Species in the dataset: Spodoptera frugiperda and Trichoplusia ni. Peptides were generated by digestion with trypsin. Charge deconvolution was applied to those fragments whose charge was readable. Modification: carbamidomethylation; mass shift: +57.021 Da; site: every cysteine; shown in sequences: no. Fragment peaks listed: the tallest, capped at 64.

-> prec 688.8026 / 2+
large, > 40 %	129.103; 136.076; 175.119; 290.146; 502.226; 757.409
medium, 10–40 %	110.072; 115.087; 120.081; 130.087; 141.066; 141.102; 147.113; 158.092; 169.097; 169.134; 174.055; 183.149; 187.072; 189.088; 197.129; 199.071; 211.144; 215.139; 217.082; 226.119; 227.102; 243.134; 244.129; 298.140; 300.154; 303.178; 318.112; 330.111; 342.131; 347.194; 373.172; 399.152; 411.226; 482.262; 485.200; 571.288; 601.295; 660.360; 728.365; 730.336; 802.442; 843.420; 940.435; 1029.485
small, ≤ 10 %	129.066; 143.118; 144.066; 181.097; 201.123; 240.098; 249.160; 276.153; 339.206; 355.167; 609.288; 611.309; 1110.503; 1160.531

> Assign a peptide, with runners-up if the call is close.
1. DTMGELEVPDDR (secure, 99%)

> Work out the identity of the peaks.
175.119 y(1), 290.146 y(2), 502.226 y(4), 601.295 y(5), 730.336 y(6), 843.420 y(7), 1029.485 y(9), 1160.531 y(10), 217.082 b(2), 158.092 y(1)-NH3, 485.200 y(4)-NH3, 199.071 b(2)-H2O, 330.111 b(3)-H2O, 189.088 a(2), 300.154 GEL internal, 318.112 MGE internal